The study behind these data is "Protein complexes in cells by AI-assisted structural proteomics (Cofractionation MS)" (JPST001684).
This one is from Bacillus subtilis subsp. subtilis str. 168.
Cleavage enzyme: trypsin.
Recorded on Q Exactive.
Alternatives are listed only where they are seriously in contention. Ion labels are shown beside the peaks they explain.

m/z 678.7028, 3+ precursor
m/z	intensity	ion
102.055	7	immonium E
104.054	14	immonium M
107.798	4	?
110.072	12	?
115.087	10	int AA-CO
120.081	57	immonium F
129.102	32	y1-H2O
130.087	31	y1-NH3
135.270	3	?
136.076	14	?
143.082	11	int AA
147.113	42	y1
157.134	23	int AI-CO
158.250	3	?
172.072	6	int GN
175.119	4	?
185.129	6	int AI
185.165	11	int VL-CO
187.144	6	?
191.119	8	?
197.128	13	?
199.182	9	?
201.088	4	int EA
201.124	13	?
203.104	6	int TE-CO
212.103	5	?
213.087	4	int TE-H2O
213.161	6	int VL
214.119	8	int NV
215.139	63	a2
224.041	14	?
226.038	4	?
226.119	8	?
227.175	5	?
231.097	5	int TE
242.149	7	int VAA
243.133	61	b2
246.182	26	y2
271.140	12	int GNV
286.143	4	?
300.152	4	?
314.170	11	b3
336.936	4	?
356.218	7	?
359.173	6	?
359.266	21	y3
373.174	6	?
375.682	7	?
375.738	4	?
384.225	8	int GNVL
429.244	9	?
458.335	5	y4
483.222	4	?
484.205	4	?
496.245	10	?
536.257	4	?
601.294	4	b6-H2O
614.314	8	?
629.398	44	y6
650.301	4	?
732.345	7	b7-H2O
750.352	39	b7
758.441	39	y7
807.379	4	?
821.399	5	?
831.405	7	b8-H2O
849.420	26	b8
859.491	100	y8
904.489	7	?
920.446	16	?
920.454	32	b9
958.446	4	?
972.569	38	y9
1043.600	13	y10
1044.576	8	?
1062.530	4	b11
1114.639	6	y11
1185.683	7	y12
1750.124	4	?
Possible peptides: {"IEAGTFMVAAAITEGNVLVK": "secure"}
Formula: C91H152N22O28S; Precursor mass error: -0.1 ppm; Matched intensity: 77%; Bond coverage: 14 of 19; Protein: UDP-N-acetylglucosamine 1-carboxyvinyltransferase 1 (murAA, P70965); Taxon: Bacillus subtilis; Precursor neutral mass: 2033.087 Da; Order not fixed by the main ion series: I1-E2, G4-M7, G15-N16